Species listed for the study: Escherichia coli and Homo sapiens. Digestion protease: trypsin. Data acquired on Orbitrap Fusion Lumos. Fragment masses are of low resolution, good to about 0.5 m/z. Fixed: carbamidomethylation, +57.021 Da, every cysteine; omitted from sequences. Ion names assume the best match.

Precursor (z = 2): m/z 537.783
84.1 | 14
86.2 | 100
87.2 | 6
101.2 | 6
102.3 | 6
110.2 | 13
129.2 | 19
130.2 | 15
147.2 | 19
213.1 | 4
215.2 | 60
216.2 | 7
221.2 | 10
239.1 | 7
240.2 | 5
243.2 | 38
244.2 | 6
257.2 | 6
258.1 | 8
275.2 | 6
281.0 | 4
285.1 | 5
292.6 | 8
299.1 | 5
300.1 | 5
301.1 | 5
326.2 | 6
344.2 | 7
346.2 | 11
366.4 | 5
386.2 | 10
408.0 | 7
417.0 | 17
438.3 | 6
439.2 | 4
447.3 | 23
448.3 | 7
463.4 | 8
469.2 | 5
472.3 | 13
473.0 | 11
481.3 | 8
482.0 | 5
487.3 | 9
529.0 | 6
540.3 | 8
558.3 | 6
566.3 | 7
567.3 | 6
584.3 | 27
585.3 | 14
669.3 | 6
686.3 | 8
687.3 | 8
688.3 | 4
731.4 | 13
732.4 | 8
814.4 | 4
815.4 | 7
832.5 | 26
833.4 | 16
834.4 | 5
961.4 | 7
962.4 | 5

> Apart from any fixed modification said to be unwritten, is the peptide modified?
No, none to report.

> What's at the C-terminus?
Lysine (K).

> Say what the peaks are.
147.2  y1 +K
275.2  y2 +Q
346.2  y3 +A
447.3  y4 +T
584.3  y5 +H
292.6  y5++
731.4  y6 +F
832.5  y7 +T
417.0  y7++
481.3  y8++ +E
243.2  b2 +IE
344.2  b3 +T
129.2  y1-H2O
257.2  y2-H2O
258.1  y2-NH3
566.3  y5-H2O
814.4  y7-H2O
815.4  y7-NH3
472.3  y8-H2O++
326.2  b3-H2O
215.2  a2
110.2  H immonium
448.3  y4 iso1
732.4  y6 iso1
833.4  y7 iso1

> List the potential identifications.
IETFHTAQK
Chance of being right: 99%
Next best: n/a

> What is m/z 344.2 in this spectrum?
Assignment for m/z 344.2: b3, i.e. the first 3 residues (IET), charge 1+.

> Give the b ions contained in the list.
b2 and b3.

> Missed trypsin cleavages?
No site was missed.

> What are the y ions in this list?
y1, y2, y3, y4, y5, y6, y7 and y8.